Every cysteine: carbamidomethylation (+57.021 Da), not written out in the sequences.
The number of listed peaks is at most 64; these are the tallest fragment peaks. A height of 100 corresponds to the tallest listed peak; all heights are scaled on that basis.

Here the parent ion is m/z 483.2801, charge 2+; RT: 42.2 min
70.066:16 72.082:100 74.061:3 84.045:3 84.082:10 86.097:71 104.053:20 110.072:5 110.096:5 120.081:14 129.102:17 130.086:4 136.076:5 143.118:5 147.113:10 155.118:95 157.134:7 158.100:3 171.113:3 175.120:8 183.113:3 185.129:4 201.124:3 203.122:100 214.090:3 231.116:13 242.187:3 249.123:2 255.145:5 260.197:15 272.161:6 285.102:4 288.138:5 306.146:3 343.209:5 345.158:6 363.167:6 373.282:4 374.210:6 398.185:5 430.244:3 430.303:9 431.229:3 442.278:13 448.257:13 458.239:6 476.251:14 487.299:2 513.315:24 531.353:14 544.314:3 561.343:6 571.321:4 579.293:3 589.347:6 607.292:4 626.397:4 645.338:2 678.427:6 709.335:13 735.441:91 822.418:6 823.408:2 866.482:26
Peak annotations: immonium V 72.082, immonium T 74.061, immonium K-NH3 84.082, immonium L/I 86.097, immonium M 104.053, immonium F 120.081, y1-H2O+ 129.102, y1-NH3+ 130.086, int GL-CO 143.118, y1+ 147.113, int GL 171.113, a2+ 203.122, b2+ 231.116, y2-H2O+ 242.187, int FT 249.123, y2+ 260.197, int TGL 272.161, b3+ 288.138, int GFT 306.146, int GFTG 363.167, y3+ 373.282, y4+ 430.303, y5+ 531.353, y7+ 735.441, y8+ 866.482
Candidate: VMGFTGLLK
Match probability: 99%
Runners-up: none in contention
Modifications: none
Chemical formula: C45H76N10O11S
Theoretical neutral mass: 964.5416 Da
Mass error: +4.2 ppm
Protein: Phosphopantetheine adenylyltransferase (coaD, A0A1R1J5T7)
Neutral mass: 964.546 Da
Residues whose order the peaks leave open: none

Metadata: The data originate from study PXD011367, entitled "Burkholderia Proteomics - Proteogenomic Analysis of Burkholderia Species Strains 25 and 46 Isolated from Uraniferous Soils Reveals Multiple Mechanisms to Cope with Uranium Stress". The sample is from Burkholderia sp. H5.7(2011). Recorded for this sample: strain: SRS-46; genome: SAMN08567954; material: cells; treatment: untreated (no uranium); dose: 0 µM uranium; time: 1 day; medium: 4 M medium with 0.04% yeast extract. Peptides were produced with trypsin as the protease. The mass spectrometer was Q Exactive.